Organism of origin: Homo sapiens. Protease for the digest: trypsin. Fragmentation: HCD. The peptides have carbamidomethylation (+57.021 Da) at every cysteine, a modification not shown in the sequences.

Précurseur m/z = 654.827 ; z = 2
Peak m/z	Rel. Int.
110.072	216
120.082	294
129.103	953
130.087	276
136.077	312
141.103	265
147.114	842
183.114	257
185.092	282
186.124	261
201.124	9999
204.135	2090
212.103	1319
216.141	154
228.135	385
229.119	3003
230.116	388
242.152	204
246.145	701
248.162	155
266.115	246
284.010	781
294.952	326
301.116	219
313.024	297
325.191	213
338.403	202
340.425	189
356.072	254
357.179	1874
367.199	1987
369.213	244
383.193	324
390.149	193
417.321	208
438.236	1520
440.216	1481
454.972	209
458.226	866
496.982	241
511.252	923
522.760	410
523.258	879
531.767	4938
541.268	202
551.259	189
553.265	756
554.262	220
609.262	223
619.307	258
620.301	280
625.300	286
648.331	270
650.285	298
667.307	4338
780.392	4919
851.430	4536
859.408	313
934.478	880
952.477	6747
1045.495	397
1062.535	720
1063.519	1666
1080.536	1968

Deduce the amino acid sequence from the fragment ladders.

Taking the precursor at m/z 654.827 with its charge of 2+, we get a neutral mass of 1307.639 Da.

Series: y; read from: C-terminus; start: water plus a proton (19.018):
y1 147.114: +128.096 = K
y2 204.135: +57.021 = G
y3 367.199: +163.064 = Y
y4 438.236: +71.037 = A
y5 553.265: +115.029 = tentatively D
y6 667.307: +114.042 = N
y7 780.392: +113.085 = L/I
y8 851.430: +71.038 = A
y9 952.477: +101.047 = T
y10 1080.536: +128.059 = Q
Step from the last y ion to MH+: 228.11 = a gap consistent with D + L/I, or E + V, or M + P

The b series goes from the N-terminus, and its starting value is a proton (1.007):
b2 229.119: +228.112 = a gap consistent with D + L/I, or E + V, or M + P
b3 357.179: +128.060 = Q
b4 458.226: +101.047 = T

So far the sequence reads [228.112]QTALN[115.029]AYGK, with masses in place of the unread parts. L stands for leucine or isoleucine, which have the same mass.

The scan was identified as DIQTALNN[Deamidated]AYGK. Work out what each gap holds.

228.112 = DI (calculated 228.111)
115.029 = N[Deamidated] (calculated 115.027)
Whole peptide: calculated 1307.636 Da, measured 1307.639.

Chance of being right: 98%
Explained peaks:
| m/z | ion |
|---|---|
| 129.103 | y1-H2O |
| 130.087 | y1-NH3 |
| 136.077 | Imm-Y |
| 147.114 | y1 |
| 186.124 | y2-H2O |
| 201.124 | a2 |
| 204.135 | y2 |
| 212.103 | internal QT-H2O |
| 228.135 | internal LN |
| 229.119 | b2 |
| 230.116 | internal QT |
| 242.152 | internal IQ |
| 301.116 | internal NN[Deamidated]A |
| 357.179 | b3 |
| 367.199 | y3 |
| 438.236 | y4 |
| 440.216 | b4-H2O |
| 458.226 | b4 |
| 511.252 | b5-H2O |
| 531.767 | y10-H2O²⁺ |
| 553.265 | y5 |
| 650.285 | y6-NH3 |
| 667.307 | y6 |
| 780.392 | y7 |
| 851.430 | y8 |
| 952.477 | y9 |
| 1062.535 | y10-H2O |
| 1063.519 | y10-NH3 |
| 1080.536 | y10 |